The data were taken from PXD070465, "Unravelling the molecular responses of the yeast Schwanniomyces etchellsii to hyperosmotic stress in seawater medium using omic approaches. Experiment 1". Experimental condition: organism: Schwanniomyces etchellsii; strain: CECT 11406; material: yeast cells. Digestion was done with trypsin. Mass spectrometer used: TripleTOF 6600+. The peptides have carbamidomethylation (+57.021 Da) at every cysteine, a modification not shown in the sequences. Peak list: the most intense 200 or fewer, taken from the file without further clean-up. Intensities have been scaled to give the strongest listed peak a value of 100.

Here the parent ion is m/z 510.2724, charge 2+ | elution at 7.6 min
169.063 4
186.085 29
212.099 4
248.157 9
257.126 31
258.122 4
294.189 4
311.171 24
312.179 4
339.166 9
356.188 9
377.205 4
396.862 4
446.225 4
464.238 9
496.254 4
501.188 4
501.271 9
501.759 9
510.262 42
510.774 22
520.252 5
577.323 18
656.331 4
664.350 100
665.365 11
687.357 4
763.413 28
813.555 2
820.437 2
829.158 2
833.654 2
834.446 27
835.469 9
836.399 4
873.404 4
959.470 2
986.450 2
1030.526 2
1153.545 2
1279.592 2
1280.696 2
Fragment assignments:
169.06 → b2-NH3
186.09 → b2
248.16 → y2
257.13 → b3
339.17 → b4-NH3
356.19 → b4
377.21 → y3
446.23 → y4-H2O
464.24 → y4
501.27 → precursor-H2O^2
501.76 → precursor-NH3^2
577.32 → y5
664.35 → y6
763.41 → y7
834.45 → y8
Matches:
1) ANAVSISETK, 0.99
PTMs: none; Elemental formula: C42H74N12O17; Precursor error: +0.7 ppm; Bond coverage: 7 of 9; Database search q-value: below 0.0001; Neutral mass: 1018.530 Da; Residues the ladder does not order: A1-N2, T9-K10